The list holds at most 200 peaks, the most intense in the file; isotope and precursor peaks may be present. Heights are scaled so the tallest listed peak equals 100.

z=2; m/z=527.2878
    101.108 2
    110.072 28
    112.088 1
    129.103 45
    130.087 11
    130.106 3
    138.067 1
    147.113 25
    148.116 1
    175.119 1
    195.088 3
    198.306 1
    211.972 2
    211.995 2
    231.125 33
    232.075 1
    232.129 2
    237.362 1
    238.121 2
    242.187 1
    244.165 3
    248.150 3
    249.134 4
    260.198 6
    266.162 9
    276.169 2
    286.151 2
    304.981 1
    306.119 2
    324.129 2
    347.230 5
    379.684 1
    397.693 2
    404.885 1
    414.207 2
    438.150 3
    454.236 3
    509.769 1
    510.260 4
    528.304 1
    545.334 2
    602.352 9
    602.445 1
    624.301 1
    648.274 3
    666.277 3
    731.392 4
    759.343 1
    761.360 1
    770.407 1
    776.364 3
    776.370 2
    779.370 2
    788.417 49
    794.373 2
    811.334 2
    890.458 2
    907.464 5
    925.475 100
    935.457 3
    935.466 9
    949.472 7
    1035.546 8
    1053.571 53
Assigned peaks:
* 147.113 = y1
* 260.198 = y2
* 347.230 = y3
* 545.334 = y5
* 602.352 = y6
* 731.392 = y7
* 788.417 = y8
* 925.475 = y9
* 266.162 = b2
* 794.373 = b8
* 397.693 = b8^2
* 907.464 = b9
* 454.236 = b9^2
* 129.103 = y1-H2O
* 130.087 = y1-NH3
* 242.187 = y2-H2O
* 770.407 = y8-H2O
* 248.150 = b2-H2O
* 249.134 = b2-NH3
* 776.370 = b8-H2O
* 101.108 = a1
* 1053.571 = precursor
* 195.088 = internal HG
* 306.119 = internal HGE-H2O
* 324.129 = internal HGE
* 110.072 = immonium H
* 130.106 = y1-H2O 13C
* 148.116 = y1 13C
Match: KHGEGPTSLK (confident, 99%)
Monoisotopic mass: 1052.5615 Da; Error: -0.4 ppm; Share of listed intensity explained: 77%; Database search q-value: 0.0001; From protein: HTH-type transcriptional regulator CymR (cymR, O34527); Residues: 20-29; Species: Bacillus subtilis; Measured neutral mass: 1052.561 Da; Order not fixed by the main ion series: P6-T7

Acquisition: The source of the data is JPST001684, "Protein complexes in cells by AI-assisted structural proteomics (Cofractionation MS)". organism=Bacillus subtilis subsp. subtilis str. 168. Experimental condition: strain: 168. The sample was digested using trypsin. Source instrument: Q Exactive.